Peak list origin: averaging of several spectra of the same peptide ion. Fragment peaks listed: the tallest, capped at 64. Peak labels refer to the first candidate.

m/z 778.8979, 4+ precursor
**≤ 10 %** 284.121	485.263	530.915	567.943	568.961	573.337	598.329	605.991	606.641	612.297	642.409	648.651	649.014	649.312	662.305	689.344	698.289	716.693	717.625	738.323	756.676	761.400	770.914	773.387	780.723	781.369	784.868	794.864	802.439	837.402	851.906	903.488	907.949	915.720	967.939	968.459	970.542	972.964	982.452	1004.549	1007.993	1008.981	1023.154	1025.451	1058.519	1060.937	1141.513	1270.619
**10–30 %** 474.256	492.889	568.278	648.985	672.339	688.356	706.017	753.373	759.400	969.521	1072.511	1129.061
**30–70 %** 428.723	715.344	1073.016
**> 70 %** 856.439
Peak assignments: 474.256 = y4; 573.337 = y5; 688.356 = y6; 759.400 = y7; 856.439 = y8; 428.723 = y8^2; 969.521 = y9; 485.263 = y9^2; 1025.451 = b9; 738.323 = b13^2; 794.864 = b14^2; 567.943 = b15^3; 907.949 = b16^2; 648.651 = b17^3; 1007.993 = b18^2; 672.339 = b18^3; 1072.511 = b19^2; 715.344 = b19^3; 1129.061 = b20^2; 1270.619 = b23^2; 284.121 = int PAD; 568.278 = b15^3 M+1; 648.985 = b17^3 M+1; 649.312 = b17^3 M+2; 1073.016 = b19^2 M+1
What it could be:
1) GRPGYEHLDDPTHILIEAELPADVIDAR [very likely, 90%]
PTMs: none
Explained intensity: 65%
Cleavages seen: 13 of 27

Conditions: Sample from Zea mays. Fragmentation method: CID.